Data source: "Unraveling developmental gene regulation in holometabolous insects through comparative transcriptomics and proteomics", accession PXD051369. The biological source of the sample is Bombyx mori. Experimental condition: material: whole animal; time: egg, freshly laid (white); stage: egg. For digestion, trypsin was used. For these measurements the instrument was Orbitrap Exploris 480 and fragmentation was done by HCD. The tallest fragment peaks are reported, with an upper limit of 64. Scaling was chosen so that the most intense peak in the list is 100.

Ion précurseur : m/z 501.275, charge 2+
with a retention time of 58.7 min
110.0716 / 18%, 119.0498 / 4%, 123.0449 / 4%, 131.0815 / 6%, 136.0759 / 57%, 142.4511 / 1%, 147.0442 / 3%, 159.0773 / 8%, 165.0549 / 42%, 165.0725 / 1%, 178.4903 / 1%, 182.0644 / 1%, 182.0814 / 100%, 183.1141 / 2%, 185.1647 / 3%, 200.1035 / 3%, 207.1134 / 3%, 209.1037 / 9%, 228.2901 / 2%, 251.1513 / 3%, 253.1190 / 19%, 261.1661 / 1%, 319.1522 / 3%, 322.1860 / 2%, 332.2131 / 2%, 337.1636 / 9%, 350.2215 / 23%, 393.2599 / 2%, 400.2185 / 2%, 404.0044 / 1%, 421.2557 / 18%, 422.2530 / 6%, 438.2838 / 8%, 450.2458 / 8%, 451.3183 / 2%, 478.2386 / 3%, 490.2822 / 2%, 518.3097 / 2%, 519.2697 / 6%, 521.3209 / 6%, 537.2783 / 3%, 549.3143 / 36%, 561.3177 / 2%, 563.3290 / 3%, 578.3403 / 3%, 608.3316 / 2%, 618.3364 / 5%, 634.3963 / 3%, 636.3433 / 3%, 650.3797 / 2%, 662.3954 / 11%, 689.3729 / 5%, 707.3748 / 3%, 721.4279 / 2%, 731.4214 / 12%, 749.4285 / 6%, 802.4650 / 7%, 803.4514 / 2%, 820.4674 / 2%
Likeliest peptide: VLHAQISAY
P(correct): 99%
Close rivals: none close
Mods: none
Elemental formula: C46H72N12O13
Matched intensity: 74%
Bonds covered: 6 of 8
Observed mass: 1000.535 Da
Termini: one end was not made by the enzyme
Residues the ladder does not order: V1-H3
Fragment assignments: 110.0716 is imm(H); 131.0815 is internal SA-CO; 136.0759 is imm(Y); 159.0773 is internal SA; 182.0814 is y1; 185.1647 is a2; 200.1035 is internal AQ; 209.1037 is internal HA; 251.1513 is internal LH; 253.1190 is y2; 322.1860 is internal LHA; 332.2131 is b3-H2O; 337.1636 is internal HAQ; 350.2215 is b3; 393.2599 is a4; 400.2185 is internal AQIS; 421.2557 is b4; 450.2458 is internal LHAQ; 521.3209 is a5; 549.3143 is b5; 662.3954 is b6; 731.4214 is b7-H2O; 749.4285 is b7; 802.4650 is b8-H2O; 803.4514 is b8-NH3; 820.4674 is b8